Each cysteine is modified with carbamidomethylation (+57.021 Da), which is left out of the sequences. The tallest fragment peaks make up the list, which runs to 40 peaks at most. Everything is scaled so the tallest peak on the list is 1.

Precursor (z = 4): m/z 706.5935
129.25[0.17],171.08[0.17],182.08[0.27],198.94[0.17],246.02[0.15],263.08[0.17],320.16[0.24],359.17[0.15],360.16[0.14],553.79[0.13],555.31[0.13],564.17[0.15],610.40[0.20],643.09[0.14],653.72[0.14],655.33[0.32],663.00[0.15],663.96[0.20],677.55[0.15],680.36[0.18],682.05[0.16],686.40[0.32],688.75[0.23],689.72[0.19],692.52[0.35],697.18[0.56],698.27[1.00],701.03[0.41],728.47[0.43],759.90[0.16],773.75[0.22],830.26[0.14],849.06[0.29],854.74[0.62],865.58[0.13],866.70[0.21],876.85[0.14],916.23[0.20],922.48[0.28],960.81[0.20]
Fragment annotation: 246.02 y2 | 728.47 y8 | 865.58 y9 | 922.48 y10 | 610.40 y13++ | 759.90 y17++ | 866.70 y19++ | 916.23 y20++ | 697.18 y22+++ | 773.75 y24+++ | 854.74 y26+++ | 263.08 b2 | 320.16 b3
Best match: DM(+15.99)GWDDEKVNVNGGAIAIGHPIGASGAR
ID confidence: fairly high, 90%
Formula: C119H187N37O41S; Theoretical neutral mass: 2822.3406 Da; Intensity explained: 37%

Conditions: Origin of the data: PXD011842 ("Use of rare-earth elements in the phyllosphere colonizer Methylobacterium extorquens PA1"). Material from Methylorubrum extorquens PA1 was analysed. Sample details: strain: PA1; material: bacterial cells; setting: in planta (Arabidopsis thaliana phyllosphere). Proteolytic enzyme: trypsin. Fragmentation was carried out by HCD, with Orbitrap Fusion as the instrument. MS2 resolution: low (0.5 m/z tolerance).